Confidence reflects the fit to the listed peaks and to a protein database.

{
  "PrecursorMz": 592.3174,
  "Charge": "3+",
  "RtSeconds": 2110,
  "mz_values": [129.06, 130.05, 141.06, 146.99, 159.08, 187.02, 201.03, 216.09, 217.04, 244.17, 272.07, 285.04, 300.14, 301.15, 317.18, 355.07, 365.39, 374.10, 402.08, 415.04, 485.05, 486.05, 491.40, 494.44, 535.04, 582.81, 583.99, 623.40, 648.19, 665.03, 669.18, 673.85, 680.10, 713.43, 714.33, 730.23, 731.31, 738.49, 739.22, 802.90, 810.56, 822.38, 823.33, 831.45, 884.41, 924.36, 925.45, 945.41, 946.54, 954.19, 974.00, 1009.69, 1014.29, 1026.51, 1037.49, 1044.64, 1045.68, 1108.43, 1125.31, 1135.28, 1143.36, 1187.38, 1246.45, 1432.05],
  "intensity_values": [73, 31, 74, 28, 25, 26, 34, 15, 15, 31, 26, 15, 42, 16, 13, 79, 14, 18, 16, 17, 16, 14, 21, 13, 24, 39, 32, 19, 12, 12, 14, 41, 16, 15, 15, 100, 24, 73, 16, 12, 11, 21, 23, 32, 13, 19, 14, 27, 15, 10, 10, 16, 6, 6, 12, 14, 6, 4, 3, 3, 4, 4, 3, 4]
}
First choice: LWETSNVSKPSATNLK, 99%
PTMs: none; Elemental formula: C78H127N21O26; Monoisotopic mass: 1773.9261 Da; Error: +2.4 ppm; Share of listed intensity explained: 41%; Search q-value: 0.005
Assigned peaks:
| m/z | ion |
|---|---|
| 730.23 | y7 |
| 129.06 | y1-18 |
| 738.49 | y14^2 |
| 300.14 | b2 |
| 673.85 | y13^2 |
| 831.45 | y15^2 |
| 146.99 | y1 |
| 945.41 | y9 |
| 272.07 | a2 |
| 159.08 | W immonium |
| 822.38 | y15-18^2 |
| 623.40 | y12^2 |
| 374.10 | y3 |
| 946.54 | y9+i |
| 1044.64 | y10 |
| 317.18 | y6^2 |
| 1026.51 | y10-18 |
| 1045.68 | y10+i |
| 1125.31 | b10-17 |

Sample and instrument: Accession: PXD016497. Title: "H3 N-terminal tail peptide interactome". The sample was obtained from Xenopus laevis. The sample: material: egg extract; extract: biotinylated H3.3 N-terminal tail peptide pull-down, streptavidin beads. The proteins underwent trypsin digestion. The instrument was Orbitrap Fusion, and the fragmentation method was HCD. Fragments were measured at unit resolution, so match them within 0.5 m/z.